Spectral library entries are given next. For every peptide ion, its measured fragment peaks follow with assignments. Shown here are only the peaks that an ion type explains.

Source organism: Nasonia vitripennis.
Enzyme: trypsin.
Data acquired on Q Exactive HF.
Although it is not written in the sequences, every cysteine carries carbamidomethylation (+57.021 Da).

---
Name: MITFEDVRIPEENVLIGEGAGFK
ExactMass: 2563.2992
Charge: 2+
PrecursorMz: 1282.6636
mz_array: [665.325,914.502,1899.998,479.261,1557.733,778.406,1105.571,1459.746,1786.910,1273.648,351.202,891.492,992.486,2086.066,1673.817,1872.001,608.303,294.181,1574.755,1331.665,647.320]
intensity_array: [100,58,53,47,42,41,38,30,28,27,27,27,23,18,18,16,15,14,13,13,12]
ann: ["y7","y17 2+","b16","y5","b13-NH3","y8","b9","y14","b15","prec-H2O 2+","y3","y9","b8","b18","b14","a16","y6","y2","b13","b11","y7-H2O"]
Estimated confidence: confident

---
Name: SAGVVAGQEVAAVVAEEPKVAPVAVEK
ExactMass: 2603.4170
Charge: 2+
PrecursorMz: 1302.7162
mz_array: [1366.754,1465.823,1037.633,1706.965,642.380,1635.920,1564.892,799.390,713.416,898.458,1040.528,1806.040,1295.720,1166.675,1139.600,315.166,969.494,1935.079,2120.172,2191.205,1963.051,1096.103,446.257,414.237,1061.086,670.351,467.263,287.170,485.265,1892.012,1022.520,880.447,1145.629,781.385,216.097,1060.576,396.222,951.489,375.222,1293.695,1567.807,1221.632,782.368,812.473,1149.633,297.155,1121.595]
intensity_array: [100,99,97,84,72,64,53,49,47,40,39,35,35,34,32,31,31,30,28,25,22,22,21,21,20,19,16,16,15,15,15,13,13,13,12,12,11,11,11,11,10,10,10,10,9,9,9]
ann: ["y13","y14","y10","y17","y6","y16","y15","b9","y7","b10","b12","y18","y12","y11","b13","b4","b11","y19","y21","y22","b21","y22 2+","y4","b5","y21 2+ isotope","b8","b6-H2O","a4","b6","b20","b12-H2O","b10-H2O","y23 2+","b9-H2O","b3","y21 2+","b5-H2O","b11-H2O","y3","prec-H2O 2+","b17","b14-NH3","b9-NH3","y8","y11-NH3","b4-H2O","b13-H2O"]
Estimated confidence: confident

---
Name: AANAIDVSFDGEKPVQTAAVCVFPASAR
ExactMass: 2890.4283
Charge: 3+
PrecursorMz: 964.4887
mz_array: [907.444,328.161,1573.812,1226.107,501.277,648.346,1077.549,1119.060,257.124,1006.512,747.414,944.490,1148.589,1249.631,1282.642,441.246,300.166,556.271,1075.535,1377.690,325.186,638.311,655.340,851.457,413.253,1217.590,424.219,299.170,242.150,260.106]
intensity_array: [100,87,69,68,63,61,61,54,53,50,37,29,28,27,26,24,22,19,19,18,17,16,16,15,14,12,11,10,9,8]
ann: ["y8","b4","y15","y23 2+","y5","y6","y10","y21 2+","b3","y9","y7","y18 2+","y11","y12","y24 2+","b5","a4","b6","y20 2+","y13","int. PVQ","b7-NH3","b7","y16 2+","a5","y23-NH3 2+","b5-NH3","int. NAI","int. AAV","int. VC"]
Estimated confidence: fairly confident

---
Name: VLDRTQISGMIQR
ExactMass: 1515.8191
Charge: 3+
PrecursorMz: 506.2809
mz_array: [652.841,185.165,709.381,175.119,691.355,713.394,604.323,213.159,416.262,595.332]
intensity_array: [100,96,84,75,71,58,44,29,23,20]
ann: ["y11 2+","a2","y12 2+","y1","y6","b6","y5","b2","y3","y10 2+"]
Estimated confidence: confident

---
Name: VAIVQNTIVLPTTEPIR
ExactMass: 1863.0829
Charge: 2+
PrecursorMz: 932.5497
mz_array: [813.446,1025.598,926.529,284.196,1353.773,1138.683,1481.831,1239.735,171.112,1464.801,385.254,228.134,383.264,175.119,355.269,1336.752,708.400,1580.885,726.409,185.165,511.320,709.392,243.108,822.475,213.159,344.155,821.484,443.224,839.504,1463.807,143.118,732.910]
intensity_array: [100,83,58,50,43,40,35,25,20,16,15,14,13,13,10,9,9,9,8,8,7,7,6,6,6,6,5,5,5,3,3,3]
ann: ["y7","y9","y8","b3","y12","y10","y13","y11","b2","y13-NH3","y3","int. VQ","b4","y1","a4","y12-NH3","b7-H2O","y14","b7","int. IV-CO","b5","b7-NH3","int. QN","b8-NH3","int. IV","int. QNT","b8-H2O","int. VQNT","b8","y13-H2O","a2","y13-NH3 2+"]
Estimated confidence: confident

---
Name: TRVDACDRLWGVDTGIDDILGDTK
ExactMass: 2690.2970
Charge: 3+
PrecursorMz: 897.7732
mz_array: [1222.582,248.160,1023.469,772.867,1147.580,965.956,420.208,892.104,1080.010,472.250,818.343,646.377,533.293,1136.560,1165.570,1110.545,891.771,761.408,1273.603,937.491,1046.529,852.398,876.428,363.187,1217.578,230.150,851.904,908.445,1165.067,715.858,1273.104,1262.610,823.396,715.351,1070.505]
intensity_array: [100,98,88,84,37,37,35,35,34,32,28,26,24,24,20,20,19,18,17,13,12,12,12,11,11,11,10,10,10,10,9,9,9,8,8]
ann: ["b22 2+","y2","b18 2+","b13 2+","y11","b17 2+","y4","prec-NH3 3+","b19 2+","b4","b7","y6","y5","b20 2+","b21 2+ isotope","y20 2+","prec-H2O 3+","y7","b10","y17 2+","y10","b15 2+ isotope","y8","y3","y22 2+","y2-H2O","b15 2+","b16 2+","b21 2+","b12 2+ isotope","b23 2+","y12","b14 2+","b12 2+","b9-NH3"]
Estimated confidence: confident